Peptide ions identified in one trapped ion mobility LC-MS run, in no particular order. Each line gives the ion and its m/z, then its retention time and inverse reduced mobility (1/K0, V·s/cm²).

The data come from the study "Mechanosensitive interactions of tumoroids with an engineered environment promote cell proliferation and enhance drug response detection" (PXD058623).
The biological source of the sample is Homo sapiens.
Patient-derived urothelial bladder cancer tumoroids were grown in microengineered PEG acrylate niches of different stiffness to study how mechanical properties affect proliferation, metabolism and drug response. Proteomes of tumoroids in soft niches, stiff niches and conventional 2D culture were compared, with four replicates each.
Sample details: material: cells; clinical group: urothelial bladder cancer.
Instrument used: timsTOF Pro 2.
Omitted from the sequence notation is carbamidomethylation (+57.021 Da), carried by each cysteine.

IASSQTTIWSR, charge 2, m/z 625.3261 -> 1/K0 0.885, RT 20.0 min
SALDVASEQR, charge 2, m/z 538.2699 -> 1/K0 0.812, RT 13.2 min
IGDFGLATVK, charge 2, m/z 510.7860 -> 1/K0 0.823, RT 27.7 min
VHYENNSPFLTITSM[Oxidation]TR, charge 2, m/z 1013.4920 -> 1/K0 1.135, RT 27.6 min
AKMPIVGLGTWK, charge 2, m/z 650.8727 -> 1/K0 0.926, RT 29.9 min
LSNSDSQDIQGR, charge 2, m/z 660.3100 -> 1/K0 0.901, RT 8.3 min
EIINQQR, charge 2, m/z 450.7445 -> 1/K0 0.762, RT 8.6 min
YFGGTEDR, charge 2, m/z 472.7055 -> 1/K0 0.776, RT 10.9 min
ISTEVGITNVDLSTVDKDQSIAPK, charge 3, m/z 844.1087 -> 1/K0 0.952, RT 30.0 min
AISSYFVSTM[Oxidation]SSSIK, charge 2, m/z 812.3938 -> 1/K0 1.061, RT 27.3 min
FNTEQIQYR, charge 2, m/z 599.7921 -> 1/K0 0.875, RT 18.0 min
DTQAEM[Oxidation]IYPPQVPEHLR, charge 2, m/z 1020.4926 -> 1/K0 1.150, RT 25.4 min
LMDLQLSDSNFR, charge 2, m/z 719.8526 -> 1/K0 0.962, RT 32.2 min
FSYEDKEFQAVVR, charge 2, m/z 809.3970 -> 1/K0 1.039, RT 25.3 min
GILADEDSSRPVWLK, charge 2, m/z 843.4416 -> 1/K0 1.063, RT 29.2 min
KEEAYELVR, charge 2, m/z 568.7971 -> 1/K0 0.849, RT 14.2 min
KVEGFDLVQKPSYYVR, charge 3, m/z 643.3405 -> 1/K0 0.894, RT 25.8 min
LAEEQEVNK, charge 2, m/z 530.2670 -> 1/K0 0.805, RT 7.8 min
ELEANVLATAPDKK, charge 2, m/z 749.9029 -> 1/K0 1.023, RT 18.7 min
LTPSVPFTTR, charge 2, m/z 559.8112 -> 1/K0 0.852, RT 25.7 min
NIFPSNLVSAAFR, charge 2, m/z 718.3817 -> 1/K0 0.953, RT 39.1 min
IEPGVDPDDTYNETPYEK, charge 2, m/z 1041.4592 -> 1/K0 1.109, RT 21.4 min
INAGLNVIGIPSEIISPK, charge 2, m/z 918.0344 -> 1/K0 1.133, RT 39.6 min
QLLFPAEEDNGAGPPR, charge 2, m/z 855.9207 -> 1/K0 1.041, RT 28.9 min
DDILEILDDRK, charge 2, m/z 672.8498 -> 1/K0 0.950, RT 34.7 min
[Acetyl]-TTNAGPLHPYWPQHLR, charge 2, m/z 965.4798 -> 1/K0 1.112, RT 29.0 min
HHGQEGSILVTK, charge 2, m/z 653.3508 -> 1/K0 0.882, RT 9.3 min
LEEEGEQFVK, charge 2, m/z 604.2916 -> 1/K0 0.885, RT 16.9 min
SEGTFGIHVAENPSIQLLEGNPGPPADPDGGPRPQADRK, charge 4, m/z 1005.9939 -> 1/K0 1.046, RT 30.9 min
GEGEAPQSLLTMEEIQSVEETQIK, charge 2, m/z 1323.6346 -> 1/K0 1.238, RT 37.7 min
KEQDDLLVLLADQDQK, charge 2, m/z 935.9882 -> 1/K0 1.092, RT 34.3 min
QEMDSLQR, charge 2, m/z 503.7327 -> 1/K0 0.798, RT 10.8 min
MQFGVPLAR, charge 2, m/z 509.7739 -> 1/K0 0.828, RT 29.9 min